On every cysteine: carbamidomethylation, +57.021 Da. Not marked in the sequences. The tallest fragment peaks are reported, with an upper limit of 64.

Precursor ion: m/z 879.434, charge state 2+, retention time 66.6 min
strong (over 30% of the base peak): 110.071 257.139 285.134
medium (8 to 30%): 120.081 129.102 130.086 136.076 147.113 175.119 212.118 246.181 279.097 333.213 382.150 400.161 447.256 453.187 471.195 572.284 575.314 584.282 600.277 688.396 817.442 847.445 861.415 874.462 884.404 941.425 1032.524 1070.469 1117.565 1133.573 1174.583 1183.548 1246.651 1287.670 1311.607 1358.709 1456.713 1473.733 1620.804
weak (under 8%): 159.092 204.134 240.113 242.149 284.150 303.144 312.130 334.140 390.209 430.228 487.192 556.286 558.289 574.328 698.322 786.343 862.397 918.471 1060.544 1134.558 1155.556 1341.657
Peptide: HFN[Deamidated]ALGGWGELQNSVK [0.99]
Modified residues: deamidation on N3
Molecular formula: C79H116N22O24
Matched intensity: 79%
Backbone bonds with an ion: 15 of 15
From protein: Leukotriene A-4 hydrolase (LTA4H, P09960)
Residues: 340-355
Species: Homo sapiens
Order taken from the database: none
Explained peaks: 285.134 b2, 257.139 a2, 110.071 Imm-H, 1473.733 y14, 1070.469 b10, 1174.583 y11, 400.161 b3, 874.462 y8, 1358.709 y13, 453.187 b4-18, 382.150 b3-18, 447.256 y4, 147.113 y1, 1287.670 y12, 688.396 y6, 1183.548 b11, 129.102 y1-18, 884.404 b8, 471.195 b4, 575.314 y5, 120.081 Imm-F, 584.282 b5, 333.213 y3, 1117.565 y10, 1311.607 b12, 941.425 b9, 130.086 y1-17, 1620.804 y15, 246.181 y2, 1456.713 y14-17, 817.442 y7, 430.228 y4-17, 1155.556 a11, 1060.544 y9, 556.286 a5, 558.289 y5-17, 334.140 int FN[Deamidated]A, 159.092 Imm-W, 242.149 int LQ, 698.322 b7
Looks chimeric with: YDMTLTNACIALSQR, charge 2, m/z 878.93; its peaks: 175.119 y1, 279.097 b2, 390.209 y3, 574.328 y5, 847.445 y7, 1032.524 y9, 1133.573 y10, 1246.651 y11

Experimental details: Origin (species): Homo sapiens. The sample: clinical group: histologically normal; time: adult; material: B cells; extract: basic reversed-phase peptide fractionation; method: basic reversed-phase fractionation, LTQ Orbitrap Elite; fraction: 18. Peptides were produced with trypsin as the protease. Fragmented using HCD.